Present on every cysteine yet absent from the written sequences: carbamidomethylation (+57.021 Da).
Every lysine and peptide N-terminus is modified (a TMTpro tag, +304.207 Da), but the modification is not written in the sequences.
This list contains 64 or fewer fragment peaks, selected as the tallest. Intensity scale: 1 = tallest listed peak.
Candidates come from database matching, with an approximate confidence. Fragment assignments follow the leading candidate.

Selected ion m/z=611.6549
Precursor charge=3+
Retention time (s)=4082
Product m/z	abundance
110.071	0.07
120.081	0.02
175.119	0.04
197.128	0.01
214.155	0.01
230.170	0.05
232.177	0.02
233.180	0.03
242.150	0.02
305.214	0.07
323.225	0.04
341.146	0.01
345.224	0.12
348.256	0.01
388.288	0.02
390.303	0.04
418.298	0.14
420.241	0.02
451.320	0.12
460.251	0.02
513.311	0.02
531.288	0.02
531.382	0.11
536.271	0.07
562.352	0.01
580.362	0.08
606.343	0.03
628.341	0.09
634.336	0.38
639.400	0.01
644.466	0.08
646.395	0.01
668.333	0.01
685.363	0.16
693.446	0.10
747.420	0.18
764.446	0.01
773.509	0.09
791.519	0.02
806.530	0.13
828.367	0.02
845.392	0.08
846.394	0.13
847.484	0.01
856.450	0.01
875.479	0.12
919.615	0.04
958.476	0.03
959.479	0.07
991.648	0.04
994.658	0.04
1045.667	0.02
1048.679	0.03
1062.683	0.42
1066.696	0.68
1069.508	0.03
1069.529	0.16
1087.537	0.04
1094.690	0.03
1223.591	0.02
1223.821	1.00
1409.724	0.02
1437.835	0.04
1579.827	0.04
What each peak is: {"175.119": "y1+ +R", "345.224": "y3+ +GI", "460.251": "y4+ +D", "531.288": "y5+ +A", "628.341": "y6+ +P", "685.363": "y7+ +G", "845.392": "y8+ +C", "958.476": "y9+ +I", "420.241": "b1+ +D", "634.336": "b3+ +DV", "747.420": "b4+ +I", "875.479": "b5+ +Q", "668.333": "y7-NH3+", "828.367": "y8-NH3+", "1069.508": "y10-NH3+", "606.343": "a3+", "847.484": "a5+", "341.146": "internal GPAD", "305.214": "intact tag"}
Peptide matches:
* DDVIQICGPADGIR (high)
Modified residues: only the fixed ones; Chemical formula: C71[13C]7H130N20[15N]2O26S; Monoisotopic mass: 1831.9423 Da; Precursor mass error: +0.3 ppm; Explained intensity: 26%; Protein: RCG50655 (Tfcp2, A6KCK2); Position in protein: 363-376; Species: Rattus norvegicus; Precursor neutral mass: 1831.943 Da; Stretches of unproven order: D2-V3, G12-I13

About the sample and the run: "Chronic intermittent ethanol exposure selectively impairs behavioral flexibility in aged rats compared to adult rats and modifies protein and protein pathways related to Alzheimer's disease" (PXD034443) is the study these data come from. Species sampled: Rattus norvegicus. Recorded for this sample: material: hippocampus; time: aged (70 weeks old at start); tmt mix: ethanol gavage and water gavage rats; fraction: 15. Digestion protease: trypsin. Acquisition instrument: Q Exactive HF.